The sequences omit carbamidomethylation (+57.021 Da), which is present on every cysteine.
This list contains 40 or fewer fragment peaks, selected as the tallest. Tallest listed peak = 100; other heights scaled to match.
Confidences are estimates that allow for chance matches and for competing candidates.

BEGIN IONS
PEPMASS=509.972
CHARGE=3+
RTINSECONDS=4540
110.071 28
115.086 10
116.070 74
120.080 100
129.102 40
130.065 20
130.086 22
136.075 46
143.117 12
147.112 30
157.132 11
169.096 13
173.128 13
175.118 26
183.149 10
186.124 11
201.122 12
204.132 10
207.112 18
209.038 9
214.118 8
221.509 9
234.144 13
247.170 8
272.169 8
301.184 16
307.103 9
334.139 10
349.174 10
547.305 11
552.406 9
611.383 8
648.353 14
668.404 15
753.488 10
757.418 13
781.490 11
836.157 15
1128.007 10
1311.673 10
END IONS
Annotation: 147.112 (y1 +K) | 234.144 (y2 +S) | 349.174 (y3 +D) | 547.305 (y5 +VV) | 648.353 (y6 +T) | 611.383 (b5) | 668.404 (b6 +G) | 781.490 (b7 +I) | 129.102 (y1-H2O) | 130.086 (y1-NH3)
Proposed sequence: RLLLDGIVTVVDSK
Assignment confidence: almost certain
Next best: none close
Theoretical neutral mass: 1526.9032 Da
Matched intensity: 24%
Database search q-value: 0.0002
Source protein: Cobalamin synthesis protein P47K (NITMOv2_3459, A0A0K2GFX8)
Species: Nitrospira moscoviensis
Observed mass: 1526.894 Da

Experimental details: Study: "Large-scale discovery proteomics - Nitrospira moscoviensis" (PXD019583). Sample organism: Nitrospira moscoviensis. Sample details: run type: fraction series; strain: M-1; genome: NZ_CP011801.1; material: cells; medium: NOB mineral salts medium with nitrite; setting: membrane bioreactor, steady state; extract: soluble protein fraction, high pH reversed-phase fractionated; fraction: high pH fraction 6. The peptides result from digestion with trypsin. Measured on Q Exactive.